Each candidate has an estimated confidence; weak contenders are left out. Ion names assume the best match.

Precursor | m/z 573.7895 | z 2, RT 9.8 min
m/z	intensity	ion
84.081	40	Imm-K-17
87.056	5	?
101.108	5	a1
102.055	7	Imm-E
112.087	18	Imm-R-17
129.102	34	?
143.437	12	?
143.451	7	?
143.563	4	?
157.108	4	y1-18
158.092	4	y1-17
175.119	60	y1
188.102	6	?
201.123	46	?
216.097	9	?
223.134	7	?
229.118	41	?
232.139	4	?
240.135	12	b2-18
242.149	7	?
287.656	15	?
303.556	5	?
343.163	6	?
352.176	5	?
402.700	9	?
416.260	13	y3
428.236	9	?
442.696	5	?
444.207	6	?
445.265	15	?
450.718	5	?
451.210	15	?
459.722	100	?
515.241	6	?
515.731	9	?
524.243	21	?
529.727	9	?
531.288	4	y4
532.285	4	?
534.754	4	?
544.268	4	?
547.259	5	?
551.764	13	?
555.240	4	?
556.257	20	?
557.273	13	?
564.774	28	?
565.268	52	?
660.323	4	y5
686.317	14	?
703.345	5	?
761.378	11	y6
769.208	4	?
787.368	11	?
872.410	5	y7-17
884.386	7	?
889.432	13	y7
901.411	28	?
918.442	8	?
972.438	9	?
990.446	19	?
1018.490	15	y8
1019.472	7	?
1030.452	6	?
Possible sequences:
* KEQTEDLQR (99%)
Modified residues: none
Calculated mass: 1145.5677 Da
Intensity explained: 24%
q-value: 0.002
Protein: Serine/threonine-protein phosphatase CPPED1 (CPPED1, Q58DC0)
Protein positions: 102-110

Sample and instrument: Sample: Bos taurus. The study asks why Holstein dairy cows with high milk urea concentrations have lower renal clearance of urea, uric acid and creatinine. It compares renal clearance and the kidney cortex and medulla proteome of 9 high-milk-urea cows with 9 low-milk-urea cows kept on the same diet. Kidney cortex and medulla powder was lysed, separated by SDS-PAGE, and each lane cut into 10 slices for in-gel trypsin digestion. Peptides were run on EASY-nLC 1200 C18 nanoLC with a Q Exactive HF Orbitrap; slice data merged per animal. The sample: strain: German Holstein; material: kidney cortex and medulla; medium: total mixed ration, 15% crude protein. Digestion enzyme: trypsin. The measurements were made on Q Exactive HF.